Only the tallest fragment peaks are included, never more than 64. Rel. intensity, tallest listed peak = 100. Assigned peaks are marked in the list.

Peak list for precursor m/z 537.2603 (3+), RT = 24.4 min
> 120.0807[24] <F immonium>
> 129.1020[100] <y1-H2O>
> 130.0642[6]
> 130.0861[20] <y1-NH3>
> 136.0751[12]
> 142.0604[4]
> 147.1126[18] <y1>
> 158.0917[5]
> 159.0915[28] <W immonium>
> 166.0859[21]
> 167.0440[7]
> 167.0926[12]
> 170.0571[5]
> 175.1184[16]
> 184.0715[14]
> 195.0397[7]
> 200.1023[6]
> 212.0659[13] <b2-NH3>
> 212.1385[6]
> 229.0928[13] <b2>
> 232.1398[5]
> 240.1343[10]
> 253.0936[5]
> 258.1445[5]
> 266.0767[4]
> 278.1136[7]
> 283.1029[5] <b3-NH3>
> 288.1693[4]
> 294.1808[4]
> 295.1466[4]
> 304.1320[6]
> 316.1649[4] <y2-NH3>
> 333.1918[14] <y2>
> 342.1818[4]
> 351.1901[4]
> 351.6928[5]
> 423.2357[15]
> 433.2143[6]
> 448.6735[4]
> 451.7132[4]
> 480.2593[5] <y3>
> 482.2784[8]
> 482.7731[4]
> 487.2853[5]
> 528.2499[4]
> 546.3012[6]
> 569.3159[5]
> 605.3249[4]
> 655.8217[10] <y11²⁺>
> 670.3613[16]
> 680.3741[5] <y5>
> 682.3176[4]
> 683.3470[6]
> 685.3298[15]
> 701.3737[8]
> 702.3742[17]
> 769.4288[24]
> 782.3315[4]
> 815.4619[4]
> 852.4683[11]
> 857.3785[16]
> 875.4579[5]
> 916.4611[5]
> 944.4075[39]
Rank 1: NNAGGHANH(cam)SLFWK
Probability correct: 20%
Other contenders: NNAGGH(cam)ANHSLFWK 15%

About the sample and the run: In terms of species, the sample is from Escherichia coli. Digestion protease: trypsin. The peptide ions were fragmented by HCD; the mass spectrometer was Q Exactive.